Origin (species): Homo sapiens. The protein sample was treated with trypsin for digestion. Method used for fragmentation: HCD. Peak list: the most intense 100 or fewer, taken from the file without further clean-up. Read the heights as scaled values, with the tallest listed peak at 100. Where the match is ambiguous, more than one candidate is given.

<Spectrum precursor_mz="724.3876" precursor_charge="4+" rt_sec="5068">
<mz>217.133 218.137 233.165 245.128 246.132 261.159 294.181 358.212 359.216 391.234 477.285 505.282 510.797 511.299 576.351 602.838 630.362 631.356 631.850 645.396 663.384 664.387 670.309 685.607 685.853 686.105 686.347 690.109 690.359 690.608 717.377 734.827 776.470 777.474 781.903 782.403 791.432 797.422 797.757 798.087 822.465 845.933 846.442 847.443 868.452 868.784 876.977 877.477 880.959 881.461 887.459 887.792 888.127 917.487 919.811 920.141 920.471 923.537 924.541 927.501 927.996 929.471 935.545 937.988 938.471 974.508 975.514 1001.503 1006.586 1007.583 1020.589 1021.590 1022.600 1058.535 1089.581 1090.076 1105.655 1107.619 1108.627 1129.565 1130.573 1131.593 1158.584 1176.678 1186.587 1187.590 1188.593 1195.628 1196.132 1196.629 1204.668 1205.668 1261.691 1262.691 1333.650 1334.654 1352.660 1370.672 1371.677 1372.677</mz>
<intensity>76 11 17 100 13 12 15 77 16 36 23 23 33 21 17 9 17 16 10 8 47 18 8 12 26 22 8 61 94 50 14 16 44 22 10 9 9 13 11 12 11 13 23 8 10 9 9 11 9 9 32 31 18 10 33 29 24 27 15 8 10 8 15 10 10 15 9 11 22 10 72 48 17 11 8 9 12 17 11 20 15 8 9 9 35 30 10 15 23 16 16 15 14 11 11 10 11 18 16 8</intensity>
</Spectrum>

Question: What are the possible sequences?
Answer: PFLFPDYRIGLGEGAGPSPFLSGKPFK
ID confidence: firm

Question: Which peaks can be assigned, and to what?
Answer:
m/z 217.133: a2
m/z 218.137: a2 isotope
m/z 233.165: internal-FL-CO
m/z 245.128: b2
m/z 246.132: b2 isotope
m/z 261.159: internal-FL
m/z 294.181: y2
m/z 358.212: b3
m/z 359.216: b3 isotope
m/z 391.234: y3
m/z 477.285: a4
m/z 505.282: b4
m/z 510.797: y9^2+
m/z 511.299: y9^2+ isotope
m/z 576.351: y5
m/z 602.838: y11^2+
m/z 630.362: internal-PFLSGK
m/z 631.356: y12^2+
m/z 663.384: y6
m/z 664.387: y6 isotope
m/z 776.470: y7
m/z 777.474: y7 isotope
m/z 781.903: b14^2+
m/z 782.403: b14^2+ isotope
m/z 797.422: y23^3+
m/z 797.757: y23^3+ isotope
m/z 798.087: y23^3+ 2nd isotope
m/z 845.933: b16^2+
m/z 846.442: y24^3+
m/z 923.537: y8
m/z 924.541: y8 isotope
m/z 1020.589: y9
m/z 1021.590: y9 isotope
m/z 1022.600: y9 2nd isotope
m/z 1089.581: y21^2+
m/z 1090.076: y21^2+ isotope
m/z 1107.619: y10
m/z 1108.627: y10 isotope
m/z 1131.593: b9-H2O
m/z 1195.628: y23^2+
m/z 1196.132: y23^2+ isotope
m/z 1196.629: y23^2+ 2nd isotope
m/z 1204.668: y11
m/z 1205.668: y11 isotope
m/z 1261.691: y12
m/z 1262.691: y12 isotope

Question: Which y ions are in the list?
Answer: y2, y3, y5, y6, y7, y8, y9, y10, y11, y12, y21, y23 and y24.

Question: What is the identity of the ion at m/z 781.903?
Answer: m/z 781.903 = b14^2+; the first 14 residues (PFLFPDYRIGLGEG), charge 2+.

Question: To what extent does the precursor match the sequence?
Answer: Calculation gives m/z 724.3864, hence an error of +1.6 ppm.

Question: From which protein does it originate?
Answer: Zinc finger protein 629 (ZNF629, Q9UEG4), residues 689 to 715.